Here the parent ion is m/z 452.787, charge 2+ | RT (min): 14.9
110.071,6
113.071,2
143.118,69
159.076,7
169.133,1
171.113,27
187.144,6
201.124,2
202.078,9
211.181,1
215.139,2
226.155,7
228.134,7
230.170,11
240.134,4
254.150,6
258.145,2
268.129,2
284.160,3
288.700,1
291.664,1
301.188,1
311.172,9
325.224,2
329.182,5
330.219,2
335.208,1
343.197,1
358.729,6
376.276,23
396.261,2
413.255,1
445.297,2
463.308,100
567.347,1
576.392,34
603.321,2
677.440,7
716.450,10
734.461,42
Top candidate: AVGTISK(tmt)
Estimated confidence: 0.99
Runners-up: none
Modifications: a TMT 6/10/11-plex tag on K7
Molecular formula: C37[13C]4H74N9[15N]O12
Residues the ladder does not order: A1-V2
Fragment assignments: y_1 376.276; y_2 463.308; y_3 576.392; y_4 677.440; y_5 734.461; b_2 171.113; b_3 228.134; b_4 329.182; y_2-18 445.297; y_4-18^2 330.219; y_5-18 716.450; y_5-18^2 358.729; b_4-18 311.172; a_2 143.118; a_4 301.188; int(GT) 159.076; int(TI-28) 187.144; int(IS) 201.124; int(TI) 215.139; int(VGT-18) 240.134; int(VGT) 258.145; cleaved tag 230.170

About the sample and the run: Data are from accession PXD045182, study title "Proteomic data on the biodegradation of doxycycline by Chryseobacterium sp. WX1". The sample was sourced from Chryseobacterium sp. P567. Sample conditions: strain: WX1; material: cells; time: 24 h; medium: doxycycline degradation medium. Digestion of the proteins employed trypsin. Recorded with HCD fragmentation (instrument: Orbitrap Exploris 480).